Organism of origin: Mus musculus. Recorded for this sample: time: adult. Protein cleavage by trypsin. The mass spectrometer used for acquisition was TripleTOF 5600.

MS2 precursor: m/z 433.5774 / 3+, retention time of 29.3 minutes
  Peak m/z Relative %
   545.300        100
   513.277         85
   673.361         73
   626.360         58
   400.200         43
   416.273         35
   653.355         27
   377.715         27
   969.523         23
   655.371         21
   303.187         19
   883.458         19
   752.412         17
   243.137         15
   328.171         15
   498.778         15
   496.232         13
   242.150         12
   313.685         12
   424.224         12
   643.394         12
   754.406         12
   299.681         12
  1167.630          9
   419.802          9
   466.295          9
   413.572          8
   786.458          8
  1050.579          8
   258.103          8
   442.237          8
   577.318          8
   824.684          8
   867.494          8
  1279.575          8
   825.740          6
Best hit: NREILQEIQR
Match confidence: 0.99
PTMs: none
Calculated monoisotopic mass: 1297.7102 Da
Error: +0.1 ppm
Explained intensity: 62%
Bonds covered: 6 of 9
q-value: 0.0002
Measured neutral mass: 1297.710 Da
Residues the ladder does not order: N1-E3, Q9-R10
Identified fragments: int LQ 242.150, b5^2 313.685, b6^2 377.715, b3 400.200, b7^2 442.237, b8^2 498.778, b4 513.277, y4 545.300, b5 626.360, y5 673.361, b6 754.406, y6 786.458, b7 883.458, y9-17 1167.630